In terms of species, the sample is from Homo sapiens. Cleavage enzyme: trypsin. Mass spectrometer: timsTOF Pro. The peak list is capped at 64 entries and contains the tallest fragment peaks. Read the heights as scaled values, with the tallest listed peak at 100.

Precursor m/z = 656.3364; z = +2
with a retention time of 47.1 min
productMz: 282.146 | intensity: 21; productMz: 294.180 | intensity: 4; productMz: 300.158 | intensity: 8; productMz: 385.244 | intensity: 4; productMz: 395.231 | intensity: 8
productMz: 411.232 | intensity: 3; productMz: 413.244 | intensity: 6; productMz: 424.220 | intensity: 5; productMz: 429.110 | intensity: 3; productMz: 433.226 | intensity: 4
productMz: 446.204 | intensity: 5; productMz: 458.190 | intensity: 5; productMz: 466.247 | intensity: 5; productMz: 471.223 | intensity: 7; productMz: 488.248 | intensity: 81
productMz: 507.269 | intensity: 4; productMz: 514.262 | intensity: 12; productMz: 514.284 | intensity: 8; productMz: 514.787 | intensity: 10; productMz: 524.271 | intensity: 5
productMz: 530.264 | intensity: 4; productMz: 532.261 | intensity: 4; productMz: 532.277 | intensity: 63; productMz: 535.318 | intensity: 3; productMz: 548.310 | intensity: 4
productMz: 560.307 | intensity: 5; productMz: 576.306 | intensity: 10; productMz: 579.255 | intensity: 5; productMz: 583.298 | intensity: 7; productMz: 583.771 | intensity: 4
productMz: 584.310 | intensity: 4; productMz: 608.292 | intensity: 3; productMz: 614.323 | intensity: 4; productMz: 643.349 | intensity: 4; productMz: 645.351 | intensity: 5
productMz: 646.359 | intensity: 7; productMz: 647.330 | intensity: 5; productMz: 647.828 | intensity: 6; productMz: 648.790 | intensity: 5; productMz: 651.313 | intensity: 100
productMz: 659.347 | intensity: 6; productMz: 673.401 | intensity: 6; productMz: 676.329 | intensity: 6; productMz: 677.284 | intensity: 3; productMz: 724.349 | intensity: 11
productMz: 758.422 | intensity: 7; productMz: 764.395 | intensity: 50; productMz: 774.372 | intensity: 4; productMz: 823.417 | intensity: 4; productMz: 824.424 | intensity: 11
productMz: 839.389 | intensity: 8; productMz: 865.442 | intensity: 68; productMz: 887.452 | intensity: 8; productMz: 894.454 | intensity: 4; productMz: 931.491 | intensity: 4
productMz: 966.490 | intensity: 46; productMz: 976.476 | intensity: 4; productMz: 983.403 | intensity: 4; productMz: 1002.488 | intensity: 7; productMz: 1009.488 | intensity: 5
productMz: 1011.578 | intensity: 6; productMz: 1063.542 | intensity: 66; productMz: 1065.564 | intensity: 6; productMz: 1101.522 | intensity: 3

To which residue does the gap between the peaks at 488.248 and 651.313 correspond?
Spacing 163.065 -> tyrosine (Y), residue mass 163.063.

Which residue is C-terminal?
Arginine, written R.

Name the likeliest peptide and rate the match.
FTPTTIYPTDR, 0.99

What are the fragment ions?
282.146: int TPT-18; 300.158: int TPT; 413.244: int PTTI; 424.220: y7-18^2+; 433.226: y7^2+; 471.223: y4-17; 488.248: y4; 530.264: b5-18; 532.277: y9^2+; 576.306: int PTTIY; 643.349: b6-18; 647.330: precursor-18^2+; 647.828: precursor-17^2+; 651.313: y5; 764.395: y6; 824.424: b7; 865.442: y7; 966.490: y8; 1063.542: y9

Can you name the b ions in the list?
b7.